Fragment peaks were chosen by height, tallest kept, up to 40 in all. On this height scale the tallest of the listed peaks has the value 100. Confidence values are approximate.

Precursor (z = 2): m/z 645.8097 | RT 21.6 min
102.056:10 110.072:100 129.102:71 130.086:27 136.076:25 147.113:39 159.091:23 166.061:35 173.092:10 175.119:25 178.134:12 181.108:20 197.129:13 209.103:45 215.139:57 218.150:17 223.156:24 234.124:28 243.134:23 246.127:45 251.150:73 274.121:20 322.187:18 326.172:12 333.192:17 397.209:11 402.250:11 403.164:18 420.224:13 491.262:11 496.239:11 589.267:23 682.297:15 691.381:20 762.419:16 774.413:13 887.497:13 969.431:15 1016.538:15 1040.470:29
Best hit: LHAGEYEASWK, 99%
PTMs: none; Monoisotopic mass: 1289.6041 Da; Precursor mass error: +0.6 ppm; Share of listed intensity explained: 57%; Backbone bonds with an ion: 7 of 10; Neutral mass: 1289.605 Da; Stretches of unproven order: G4-E7
What each peak is: H immonium (110.072), b2 (251.150), y1-18 (129.102), int. HA (209.103), y1 (147.113), y9 (1040.470), y1-17 (130.086), Y immonium (136.076), a2 (223.156), y10^2 (589.267), W immonium (159.091), int. HA-28 (181.108), b3 (322.187), y2 (333.192), y8 (969.431), y3 (420.224), y4 (491.262), E immonium (102.056)

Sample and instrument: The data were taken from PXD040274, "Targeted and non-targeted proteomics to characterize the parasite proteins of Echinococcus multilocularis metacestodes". Biological source: Echinococcus multilocularis. Sample details: material: metacestode vesicle tissue; method: nanoLC C18, Q Exactive, data-dependent label-free. Protease: trypsin. The fragments were produced by HCD.